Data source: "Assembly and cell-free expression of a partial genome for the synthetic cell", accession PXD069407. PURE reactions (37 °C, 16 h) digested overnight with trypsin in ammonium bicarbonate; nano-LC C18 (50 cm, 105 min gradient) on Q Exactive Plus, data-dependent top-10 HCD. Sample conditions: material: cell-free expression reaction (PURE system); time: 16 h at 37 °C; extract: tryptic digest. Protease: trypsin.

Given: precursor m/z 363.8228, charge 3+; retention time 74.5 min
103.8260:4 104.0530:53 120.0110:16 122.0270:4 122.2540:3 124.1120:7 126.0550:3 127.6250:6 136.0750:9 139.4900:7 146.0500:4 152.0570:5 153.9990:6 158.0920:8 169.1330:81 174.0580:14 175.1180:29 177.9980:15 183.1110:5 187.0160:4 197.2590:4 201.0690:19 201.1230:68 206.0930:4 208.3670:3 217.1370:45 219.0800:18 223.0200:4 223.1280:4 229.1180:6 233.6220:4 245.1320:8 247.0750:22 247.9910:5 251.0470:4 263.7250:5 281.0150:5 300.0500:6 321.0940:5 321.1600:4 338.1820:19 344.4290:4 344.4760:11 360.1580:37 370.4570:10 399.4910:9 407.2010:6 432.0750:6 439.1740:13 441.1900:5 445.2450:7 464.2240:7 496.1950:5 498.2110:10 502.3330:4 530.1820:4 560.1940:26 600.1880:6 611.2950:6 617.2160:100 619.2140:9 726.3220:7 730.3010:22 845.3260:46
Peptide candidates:
  LMDLGC[Cysteinyl]YR: 0.90
PTMs: cysteinylation on C6; Calculated monoisotopic mass: 1088.4453 Da; Explained intensity: 58%; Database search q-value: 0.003; Order not fixed by the main ion series: L1-M2
Fragment annotation:
m/z 617.2160: y4
m/z 201.1230: internal-DL-CO
m/z 104.0530: imm. M
m/z 845.3260: y6
m/z 217.1370: a2
m/z 360.1580: b3
m/z 175.1180: y1
m/z 560.1940: y3
m/z 247.0750: internal-MD
m/z 730.3010: y5
m/z 338.1820: y2
m/z 219.0800: internal-MD-CO
m/z 136.0750: imm. Y
m/z 245.1320: b2
m/z 158.0920: y1-NH3
m/z 229.1180: internal-DL
m/z 600.1880: y4-NH3